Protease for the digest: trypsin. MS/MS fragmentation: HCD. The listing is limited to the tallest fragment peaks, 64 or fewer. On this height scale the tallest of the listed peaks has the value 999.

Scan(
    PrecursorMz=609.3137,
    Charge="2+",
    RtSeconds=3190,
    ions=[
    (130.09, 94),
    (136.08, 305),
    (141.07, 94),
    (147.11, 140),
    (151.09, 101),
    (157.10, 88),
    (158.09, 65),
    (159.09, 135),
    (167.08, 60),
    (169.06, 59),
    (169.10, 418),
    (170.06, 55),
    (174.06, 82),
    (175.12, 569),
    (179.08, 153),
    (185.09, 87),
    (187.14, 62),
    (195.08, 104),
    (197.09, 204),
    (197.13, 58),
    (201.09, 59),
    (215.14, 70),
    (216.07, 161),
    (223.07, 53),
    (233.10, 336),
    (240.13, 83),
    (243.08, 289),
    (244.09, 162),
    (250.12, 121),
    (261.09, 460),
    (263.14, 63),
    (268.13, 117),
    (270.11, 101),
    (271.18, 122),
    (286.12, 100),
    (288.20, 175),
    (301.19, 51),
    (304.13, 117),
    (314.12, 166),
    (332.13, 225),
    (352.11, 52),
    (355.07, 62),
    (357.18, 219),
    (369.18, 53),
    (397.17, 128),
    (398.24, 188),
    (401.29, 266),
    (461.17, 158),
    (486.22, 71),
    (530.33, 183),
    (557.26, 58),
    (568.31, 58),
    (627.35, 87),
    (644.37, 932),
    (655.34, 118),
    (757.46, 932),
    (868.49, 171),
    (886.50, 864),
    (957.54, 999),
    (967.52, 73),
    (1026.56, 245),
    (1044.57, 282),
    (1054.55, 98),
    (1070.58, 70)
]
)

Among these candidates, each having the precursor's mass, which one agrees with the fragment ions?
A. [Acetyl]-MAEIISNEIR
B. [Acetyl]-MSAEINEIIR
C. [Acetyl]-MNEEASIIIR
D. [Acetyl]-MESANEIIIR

B - [Acetyl]-MSAEINEIIR.

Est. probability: 0.99
Assigned peaks: y1 175.12, y2 288.20, y3 401.29, y4 530.33, y5 644.37, y6 757.46, y7 886.50, y8 957.54, y9 1044.57, b1 174.06, b2 261.09, b3 332.13, b4 461.17, y1-NH3 158.09, y2-NH3 271.18, y5-NH3 627.35, y7-H2O 868.49, y9-H2O 1026.56, b2-H2O 243.08, b3-H2O 314.12, a2 233.10, a3 304.13, int(AE) 201.09, int(NE) 244.09, int(EIN) 357.18, int(EINE) 486.22